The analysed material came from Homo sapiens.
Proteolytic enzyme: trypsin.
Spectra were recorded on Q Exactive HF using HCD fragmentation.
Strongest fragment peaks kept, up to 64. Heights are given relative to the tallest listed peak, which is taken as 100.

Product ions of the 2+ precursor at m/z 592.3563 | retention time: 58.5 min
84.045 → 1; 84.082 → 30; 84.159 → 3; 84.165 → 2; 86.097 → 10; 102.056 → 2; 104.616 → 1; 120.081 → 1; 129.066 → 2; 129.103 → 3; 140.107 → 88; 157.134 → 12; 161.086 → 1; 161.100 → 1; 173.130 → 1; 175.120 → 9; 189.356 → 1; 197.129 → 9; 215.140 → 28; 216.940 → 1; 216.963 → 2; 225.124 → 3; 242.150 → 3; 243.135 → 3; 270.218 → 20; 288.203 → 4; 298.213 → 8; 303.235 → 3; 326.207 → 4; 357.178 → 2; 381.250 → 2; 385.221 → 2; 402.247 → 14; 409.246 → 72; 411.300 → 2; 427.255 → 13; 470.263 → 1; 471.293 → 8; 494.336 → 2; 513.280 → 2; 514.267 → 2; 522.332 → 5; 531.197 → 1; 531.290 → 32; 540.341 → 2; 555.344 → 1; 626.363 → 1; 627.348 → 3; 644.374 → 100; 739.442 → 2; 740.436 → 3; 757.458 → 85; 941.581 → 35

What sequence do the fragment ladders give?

The precursor ion at m/z 592.3563 carries charge 2+, so its neutral mass is 1182.698 Da.

In the y series, reading runs from the C-terminus and begins at water plus a proton (19.018):
y1 175.120: +156.102 = R
y2 288.203: +113.083 = L/I
y3 402.247: +114.044 = N
y4 531.290: +129.043 = E
y5 644.374: +113.084 = L/I
y6 757.458: +113.084 = L/I
y(n) 941.581: +184.123 = a mass that would fit A + L/I
End of the y ladder to MH+: 242.12 = a mass that would fit E + L/I, or K + N

For the b series, read from the N-terminus and start from a proton (1.007):
b2 243.135: +242.128 = a mass that would fit E + L/I, or K + N
b(n) 427.255: +184.120 = a mass that would fit A + L/I
b(n) 540.341: +113.086 = L/I

The steps fix [gap 242.128][gap 184.120]LLENLR, where a mass stands for residues that they leave open. L stands for leucine or isoleucine, which have the same mass.

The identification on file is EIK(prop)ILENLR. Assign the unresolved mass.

242.128 = EI (calculated 242.127)
184.120 = K(prop) (calculated 184.121)
Whole peptide: calculated 1182.697 Da, measured 1182.698.

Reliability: fairly high
Fragment assignments: 644.374 -> y5, 757.458 -> y6, 409.246 -> b3-H2O, 941.581 -> y7, 531.290 -> y4, 215.140 -> a2, 270.218 -> int IK(prop)-CO, 402.247 -> y3, 427.255 -> b3, 86.097 -> imm(L/I), 175.120 -> y1, 298.213 -> int IK(prop), 471.293 -> y7 2+, 522.332 -> b4-H2O, 288.203 -> y2, 243.135 -> b2, 225.124 -> b2-H2O, 627.348 -> y5-NH3, 740.436 -> y6-NH3, 514.267 -> y4-NH3, 385.221 -> y3-NH3, 357.178 -> int LEN, 540.341 -> b4, 513.280 -> y4-H2O, 102.056 -> a1, 411.300 -> int IK(prop)I, 739.442 -> y6-H2O, 626.363 -> y5-H2O, 84.045 -> imm(E-H2O), 470.263 -> int ILEN